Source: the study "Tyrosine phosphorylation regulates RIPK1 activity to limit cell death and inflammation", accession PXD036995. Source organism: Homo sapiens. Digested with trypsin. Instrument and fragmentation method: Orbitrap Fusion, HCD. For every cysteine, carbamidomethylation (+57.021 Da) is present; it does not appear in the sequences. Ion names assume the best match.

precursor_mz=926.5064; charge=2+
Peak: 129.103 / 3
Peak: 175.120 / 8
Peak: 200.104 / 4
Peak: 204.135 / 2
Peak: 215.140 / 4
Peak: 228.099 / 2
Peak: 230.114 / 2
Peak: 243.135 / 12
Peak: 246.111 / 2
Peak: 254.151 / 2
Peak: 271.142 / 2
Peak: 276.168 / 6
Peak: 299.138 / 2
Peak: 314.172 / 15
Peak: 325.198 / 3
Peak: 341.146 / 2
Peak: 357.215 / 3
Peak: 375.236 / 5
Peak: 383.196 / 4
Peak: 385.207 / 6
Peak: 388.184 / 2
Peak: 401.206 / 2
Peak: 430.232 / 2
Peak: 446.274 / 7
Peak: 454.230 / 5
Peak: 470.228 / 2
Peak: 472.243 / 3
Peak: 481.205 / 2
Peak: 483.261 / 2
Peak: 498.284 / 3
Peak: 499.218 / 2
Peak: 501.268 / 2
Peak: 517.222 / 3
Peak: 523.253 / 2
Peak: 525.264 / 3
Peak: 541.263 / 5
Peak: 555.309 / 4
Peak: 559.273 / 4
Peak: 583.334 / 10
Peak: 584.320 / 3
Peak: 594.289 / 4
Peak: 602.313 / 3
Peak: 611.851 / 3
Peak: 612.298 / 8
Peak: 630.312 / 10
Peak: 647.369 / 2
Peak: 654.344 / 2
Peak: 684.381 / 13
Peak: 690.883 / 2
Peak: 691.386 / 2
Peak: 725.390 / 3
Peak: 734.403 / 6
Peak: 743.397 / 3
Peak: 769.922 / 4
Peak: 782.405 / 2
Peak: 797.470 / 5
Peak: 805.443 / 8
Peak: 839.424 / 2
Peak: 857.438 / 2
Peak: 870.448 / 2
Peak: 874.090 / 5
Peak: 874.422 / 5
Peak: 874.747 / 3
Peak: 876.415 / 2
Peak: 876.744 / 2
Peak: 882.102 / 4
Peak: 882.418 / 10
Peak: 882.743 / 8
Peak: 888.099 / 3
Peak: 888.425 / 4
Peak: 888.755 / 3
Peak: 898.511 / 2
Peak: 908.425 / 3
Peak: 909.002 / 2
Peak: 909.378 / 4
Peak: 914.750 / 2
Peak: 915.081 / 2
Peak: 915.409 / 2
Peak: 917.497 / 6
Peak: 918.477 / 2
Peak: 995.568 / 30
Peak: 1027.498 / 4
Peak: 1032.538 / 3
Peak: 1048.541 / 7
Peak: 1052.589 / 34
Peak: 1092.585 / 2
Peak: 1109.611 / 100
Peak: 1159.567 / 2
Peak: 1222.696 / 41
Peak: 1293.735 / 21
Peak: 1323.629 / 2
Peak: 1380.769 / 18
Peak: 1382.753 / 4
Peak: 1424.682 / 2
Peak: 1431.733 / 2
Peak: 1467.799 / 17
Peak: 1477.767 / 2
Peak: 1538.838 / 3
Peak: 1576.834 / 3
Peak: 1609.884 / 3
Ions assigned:
| m/z | ion |
|---|---|
| 175.120 | y1 |
| 276.168 | y2 |
| 375.236 | y3 |
| 446.274 | y4 |
| 583.334 | y5 |
| 684.381 | y6 |
| 797.470 | y7 |
| 898.511 | y8 |
| 995.568 | y9 |
| 498.284 | y9++ |
| 1052.589 | y10 |
| 1109.611 | y11 |
| 555.309 | y11++ |
| 1222.696 | y12 |
| 611.851 | y12++ |
| 1293.735 | y13 |
| 647.369 | y13++ |
| 1380.769 | y14 |
| 690.883 | y14++ |
| 1467.799 | y15 |
| 734.403 | y15++ |
| 1538.838 | y16 |
| 769.922 | y16++ |
| 1609.884 | y17 |
| 805.443 | y17++ |
| 243.135 | b2 |
| 314.172 | b3 |
| 385.207 | b4 |
| 472.243 | b5 |
| 559.273 | b6 |
| 630.312 | b7 |
| 743.397 | b8 |
| 857.438 | b10 |
| 1477.767 | b16 |
| 1576.834 | b17 |
| 1092.585 | y11-NH3 |
| 454.230 | b5-H2O |
| 541.263 | b6-H2O |
| 612.298 | b7-H2O |
| 725.390 | b8-H2O |
| 782.405 | b9-H2O |
| 839.424 | b10-H2O |
| 215.140 | a2 |
| 357.215 | a4 |
| 602.313 | a7 |
| 917.497 | precursor-H2O++ |
| 228.099 | internal ASS-H2O |
| 230.114 | internal AAS |
| 246.111 | internal ASS |
| 691.386 | y14++ isotope |
Top candidate: LEAASSALGGPTLTHAVTR - almost certain
Elemental formula: C79H134N24O27
Matched intensity: 75%
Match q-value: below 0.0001
Protein: Ubiquitin carboxyl-terminal hydrolase 24 (USP24, Q9UPU5)
Location: 877-895
Order taken from the database: L1-E2